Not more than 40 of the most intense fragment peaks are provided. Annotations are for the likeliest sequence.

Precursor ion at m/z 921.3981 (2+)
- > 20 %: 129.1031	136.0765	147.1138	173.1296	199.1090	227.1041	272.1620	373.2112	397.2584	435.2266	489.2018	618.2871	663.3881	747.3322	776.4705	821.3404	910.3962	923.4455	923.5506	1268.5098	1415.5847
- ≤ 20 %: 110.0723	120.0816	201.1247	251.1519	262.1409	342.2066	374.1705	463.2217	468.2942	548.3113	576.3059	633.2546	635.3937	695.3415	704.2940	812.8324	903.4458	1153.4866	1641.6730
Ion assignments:
| m/z | ion |
|---|---|
| 147.11 | y1 +K |
| 262.14 | y2 +D |
| 618.29 | y5 +NNQ |
| 747.33 | y6 +E |
| 910.40 | y7 +Y |
| 1153.49 | y9 +NE |
| 1268.51 | y10 +D |
| 1415.58 | y11 +F |
| 1641.67 | y13 +PE |
| 821.34 | y13++ |
| 201.12 | b2 +VT |
| 129.10 | y1-H2O |
| 812.83 | y13-NH3++ |
| 173.13 | a2 |
| 374.17 | internal PEF |
| 489.20 | internal PEFD |
| 120.08 | immonium F |
| 136.08 | immonium Y |
Sequence: VTPEFDNEYENNQDK (99%)
Modified residues: none
Formula: C78H112N20O32
Calculated monoisotopic mass: 1840.7752 Da
Error: +3.5 ppm
Matched intensity: 38%
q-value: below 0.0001

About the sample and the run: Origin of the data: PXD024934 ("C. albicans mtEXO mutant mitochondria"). Sample origin: Candida albicans. Conditions of this sample: material: isolated mitochondria; extract: FASP trypsin digest. Proteins were digested with trypsin. How were the spectra acquired? On LTQ Orbitrap Elite, using HCD.